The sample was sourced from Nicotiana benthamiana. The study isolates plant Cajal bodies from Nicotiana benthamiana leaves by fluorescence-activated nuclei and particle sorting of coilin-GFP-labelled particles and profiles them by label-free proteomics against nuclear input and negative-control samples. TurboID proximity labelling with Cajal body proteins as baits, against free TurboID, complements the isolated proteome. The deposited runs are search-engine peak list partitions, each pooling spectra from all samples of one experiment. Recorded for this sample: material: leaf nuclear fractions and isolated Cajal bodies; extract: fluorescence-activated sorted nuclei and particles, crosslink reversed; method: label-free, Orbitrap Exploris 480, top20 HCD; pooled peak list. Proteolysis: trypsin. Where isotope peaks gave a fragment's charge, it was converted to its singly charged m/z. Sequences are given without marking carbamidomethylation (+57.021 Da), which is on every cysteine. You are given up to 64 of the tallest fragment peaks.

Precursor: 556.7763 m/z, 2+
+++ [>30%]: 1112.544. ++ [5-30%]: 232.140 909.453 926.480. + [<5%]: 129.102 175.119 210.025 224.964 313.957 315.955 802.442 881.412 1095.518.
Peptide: GEPSRQPEGR (strong, 90%)
Modified residues: none | Formula: C44H73N17O17 | Calculated monoisotopic mass: 1111.5370 Da | Error: +0.9 ppm | Explained intensity: 91% | Backbone bonds with an ion: 3 of 9 | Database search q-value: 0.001 | Neutral mass: 1111.538 Da
Annotation:
175.119 y1
232.140 y2
881.412 b8
909.453 y8-NH3
926.480 y8
1112.544 parent